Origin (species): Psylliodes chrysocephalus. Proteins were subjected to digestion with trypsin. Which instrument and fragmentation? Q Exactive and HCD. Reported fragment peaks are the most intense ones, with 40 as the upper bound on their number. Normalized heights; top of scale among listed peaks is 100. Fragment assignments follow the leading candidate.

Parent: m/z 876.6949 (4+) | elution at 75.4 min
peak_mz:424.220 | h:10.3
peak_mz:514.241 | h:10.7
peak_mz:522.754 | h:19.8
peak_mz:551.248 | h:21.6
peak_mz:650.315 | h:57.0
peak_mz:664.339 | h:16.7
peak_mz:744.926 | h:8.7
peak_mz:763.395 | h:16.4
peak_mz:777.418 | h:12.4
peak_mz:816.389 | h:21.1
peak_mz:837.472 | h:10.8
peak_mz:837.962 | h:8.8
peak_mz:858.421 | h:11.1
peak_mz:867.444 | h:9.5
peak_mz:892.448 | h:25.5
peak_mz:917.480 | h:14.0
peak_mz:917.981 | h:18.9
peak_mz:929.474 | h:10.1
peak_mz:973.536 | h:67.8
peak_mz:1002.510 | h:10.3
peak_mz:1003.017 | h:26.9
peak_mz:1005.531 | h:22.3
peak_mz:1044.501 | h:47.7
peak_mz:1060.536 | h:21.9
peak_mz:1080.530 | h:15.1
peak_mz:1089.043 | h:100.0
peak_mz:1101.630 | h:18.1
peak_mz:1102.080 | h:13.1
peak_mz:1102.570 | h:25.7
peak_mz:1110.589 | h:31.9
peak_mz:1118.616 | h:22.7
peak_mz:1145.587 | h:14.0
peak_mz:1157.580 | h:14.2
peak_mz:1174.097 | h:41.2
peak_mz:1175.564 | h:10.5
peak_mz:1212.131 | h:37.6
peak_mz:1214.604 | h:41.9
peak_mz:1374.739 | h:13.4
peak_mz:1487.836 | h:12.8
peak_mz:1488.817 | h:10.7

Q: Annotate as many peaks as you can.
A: y3 = 424.220 | y5 = 650.315 | y6 = 763.395 | y8 = 973.536 | y9 = 1101.630 | y11 = 1374.739 | y12 = 1487.836 | y14^2 = 837.472 | y15^2 = 917.480 | y17^2 = 1003.017 | y18^2 = 1060.536 | y19^2 = 1089.043 | y20^2 = 1145.587 | y21^2 = 1174.097 | b7 = 816.389 | b8 = 929.474 | b9 = 1044.501 | b9^2 = 522.754 | b10 = 1157.580 | b11 = 1214.604 | y19-NH3^2 = 1080.530 | b9-NH3^2 = 514.241 | y15^2 iso1 = 917.981

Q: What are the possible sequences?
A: WKDGESILDIGIGDGNC(cam)SVLC(cam)LKPILPENYK (confidence 99%)